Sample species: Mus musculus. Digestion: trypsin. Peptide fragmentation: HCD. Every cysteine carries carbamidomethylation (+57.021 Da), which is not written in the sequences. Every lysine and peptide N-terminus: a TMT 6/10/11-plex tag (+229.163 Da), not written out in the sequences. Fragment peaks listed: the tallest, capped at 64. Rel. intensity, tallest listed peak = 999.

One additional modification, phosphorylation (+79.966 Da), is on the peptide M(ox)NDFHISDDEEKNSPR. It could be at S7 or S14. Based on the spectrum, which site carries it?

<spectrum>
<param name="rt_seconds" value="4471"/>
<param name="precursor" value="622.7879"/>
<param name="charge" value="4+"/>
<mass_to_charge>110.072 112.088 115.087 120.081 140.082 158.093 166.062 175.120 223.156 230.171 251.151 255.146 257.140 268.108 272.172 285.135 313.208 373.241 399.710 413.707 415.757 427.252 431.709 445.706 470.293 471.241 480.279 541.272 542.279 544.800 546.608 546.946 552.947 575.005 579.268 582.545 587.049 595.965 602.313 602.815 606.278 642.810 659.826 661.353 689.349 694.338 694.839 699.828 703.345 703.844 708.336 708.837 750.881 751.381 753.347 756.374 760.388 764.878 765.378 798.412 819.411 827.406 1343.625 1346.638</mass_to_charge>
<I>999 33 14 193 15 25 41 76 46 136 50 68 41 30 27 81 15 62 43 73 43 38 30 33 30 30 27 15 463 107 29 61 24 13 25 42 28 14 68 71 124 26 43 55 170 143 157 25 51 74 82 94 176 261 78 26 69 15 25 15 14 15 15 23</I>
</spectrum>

site: S7 | peptide: M(ox)NDFHIS(ph)DDEEKNSPR. For y(7)++ at 544.800, y(8)++ at 602.313 and y(9)++ at 659.826, S7 gives a match and placement on S14 gives none.

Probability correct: 0.99
Explained peaks: y(1) (175.120); y(2) (272.172); y(5)++ (415.757); y(6)++ (480.279); y(7)++ (544.800); y(8)++ (602.313); y(9)++ (659.826); y(12)+++ (579.268); b(3) (606.278); b(4) (753.347); b(5)++ (445.706); y(1)-NH3 (158.093); y(2)-NH3 (255.146); y(10)-H3PO4++ (694.338); y(11)-H3PO4++ (750.881); y(12)-H3PO4++ (819.411); b(2)-CH4SO (427.252); b(3)-CH4SO (542.279); b(4)-CH4SO (689.349); internal HI-CO (223.156); internal HI (251.151); internal FH-CO (257.140); internal FH (285.135); immonium H (110.072); immonium R-NH3 (112.088); immonium F (120.081); cleaved tag (230.171); y(8)++ isotope (602.815); y(10)-H3PO4++ isotope (694.839); y(11)-H3PO4++ isotope (751.381)